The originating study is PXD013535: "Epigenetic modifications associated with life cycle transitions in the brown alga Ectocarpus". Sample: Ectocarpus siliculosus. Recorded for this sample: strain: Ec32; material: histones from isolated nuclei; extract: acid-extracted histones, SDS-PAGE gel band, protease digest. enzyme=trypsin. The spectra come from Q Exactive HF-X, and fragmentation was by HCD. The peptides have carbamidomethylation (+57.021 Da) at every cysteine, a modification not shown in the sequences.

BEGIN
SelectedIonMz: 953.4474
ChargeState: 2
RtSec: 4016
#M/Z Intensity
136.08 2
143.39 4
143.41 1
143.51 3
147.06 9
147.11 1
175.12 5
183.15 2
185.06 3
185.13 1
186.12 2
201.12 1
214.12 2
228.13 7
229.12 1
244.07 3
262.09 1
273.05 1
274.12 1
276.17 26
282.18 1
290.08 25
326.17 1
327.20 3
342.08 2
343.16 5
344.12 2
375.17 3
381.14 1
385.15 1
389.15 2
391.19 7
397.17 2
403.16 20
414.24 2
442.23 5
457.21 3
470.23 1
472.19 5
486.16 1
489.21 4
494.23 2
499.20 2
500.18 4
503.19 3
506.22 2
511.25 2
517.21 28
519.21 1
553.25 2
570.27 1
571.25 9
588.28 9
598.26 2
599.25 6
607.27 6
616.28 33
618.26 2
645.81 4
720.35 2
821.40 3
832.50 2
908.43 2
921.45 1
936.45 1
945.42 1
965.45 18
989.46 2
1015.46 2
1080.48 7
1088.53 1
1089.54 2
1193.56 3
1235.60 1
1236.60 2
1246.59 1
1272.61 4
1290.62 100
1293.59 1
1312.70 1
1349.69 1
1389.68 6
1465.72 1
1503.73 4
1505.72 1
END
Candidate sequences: unidentified
Precursor neutral mass: 1904.880 Da